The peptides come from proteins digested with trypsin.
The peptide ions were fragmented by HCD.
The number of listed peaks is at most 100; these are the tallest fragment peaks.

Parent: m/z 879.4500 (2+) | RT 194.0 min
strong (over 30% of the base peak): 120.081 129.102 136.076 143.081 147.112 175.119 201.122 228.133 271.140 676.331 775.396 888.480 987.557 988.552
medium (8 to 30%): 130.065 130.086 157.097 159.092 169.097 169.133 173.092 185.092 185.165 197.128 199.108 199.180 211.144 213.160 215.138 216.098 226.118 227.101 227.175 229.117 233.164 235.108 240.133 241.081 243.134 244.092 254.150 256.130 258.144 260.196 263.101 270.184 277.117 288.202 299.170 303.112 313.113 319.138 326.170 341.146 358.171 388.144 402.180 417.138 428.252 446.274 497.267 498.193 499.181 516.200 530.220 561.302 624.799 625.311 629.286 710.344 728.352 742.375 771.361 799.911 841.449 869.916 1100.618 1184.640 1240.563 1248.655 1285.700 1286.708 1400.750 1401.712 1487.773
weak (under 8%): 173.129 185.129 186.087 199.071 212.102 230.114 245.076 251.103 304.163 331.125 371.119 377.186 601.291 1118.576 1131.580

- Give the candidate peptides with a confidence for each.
  (+43.01)-VQSDGQIVLVDDWIK (0.99)

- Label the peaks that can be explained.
  147.112 y1, 260.196 y2, 446.274 y3, 561.302 y4, 676.331 y5, 775.396 y6, 888.480 y7, 987.557 y8, 1400.750 y12, 1487.773 y13, 143.081 b1, 271.140 b2, 358.171 b3, 530.220 b5, 771.361 b7, 129.102 y1-H2O, 130.086 y1-NH3, 799.911 y14-NH3++, 341.146 b3-NH3, 299.170 int. GQI, 313.113 int. QSD-H2O, 331.125 int. QSD, 388.144 int. QSDG, 417.138 int. DDW, 159.092 immonium W

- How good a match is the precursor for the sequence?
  -8.0 ppm, based on a calculated m/z of 879.4571.

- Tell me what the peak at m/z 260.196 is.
  That's y2 at m/z 260.196, in other words the last 2 residues (IK), charge 1+.